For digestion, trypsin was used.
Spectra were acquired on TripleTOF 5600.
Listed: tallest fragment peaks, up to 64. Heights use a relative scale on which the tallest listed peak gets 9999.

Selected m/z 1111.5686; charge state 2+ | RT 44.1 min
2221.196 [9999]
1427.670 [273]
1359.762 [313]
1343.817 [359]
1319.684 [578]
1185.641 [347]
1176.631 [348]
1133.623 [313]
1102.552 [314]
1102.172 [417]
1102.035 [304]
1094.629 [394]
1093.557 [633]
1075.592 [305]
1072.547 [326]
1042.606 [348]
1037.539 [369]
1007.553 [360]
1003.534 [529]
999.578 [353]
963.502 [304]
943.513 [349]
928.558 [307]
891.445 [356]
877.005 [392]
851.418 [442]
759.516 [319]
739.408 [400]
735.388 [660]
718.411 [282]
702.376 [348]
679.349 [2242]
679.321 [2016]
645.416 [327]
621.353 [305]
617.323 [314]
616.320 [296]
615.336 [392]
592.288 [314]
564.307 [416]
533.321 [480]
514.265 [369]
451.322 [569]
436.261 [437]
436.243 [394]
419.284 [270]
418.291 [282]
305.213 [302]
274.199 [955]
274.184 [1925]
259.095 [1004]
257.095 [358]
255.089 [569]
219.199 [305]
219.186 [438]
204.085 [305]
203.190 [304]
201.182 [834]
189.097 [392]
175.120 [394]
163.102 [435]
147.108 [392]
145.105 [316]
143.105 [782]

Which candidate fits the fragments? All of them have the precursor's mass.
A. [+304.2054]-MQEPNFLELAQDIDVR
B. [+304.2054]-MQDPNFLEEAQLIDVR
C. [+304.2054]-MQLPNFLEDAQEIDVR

Choice B ([+304.2054]-MQDPNFLEEAQLIDVR). In terms of matched b and y ions, the counts are 5 for A, 9 for B and 4 for C.

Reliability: 99%
Fragment matches: y1 at 175.12, y2 at 274.18, whole tag at 305.21, b1 at 436.26, b2 at 564.31, b3 at 679.35, y8 at 943.51, b6 at 1037.54, y9 at 1072.55, parent-H2O^2 at 1102.55, y10 at 1185.64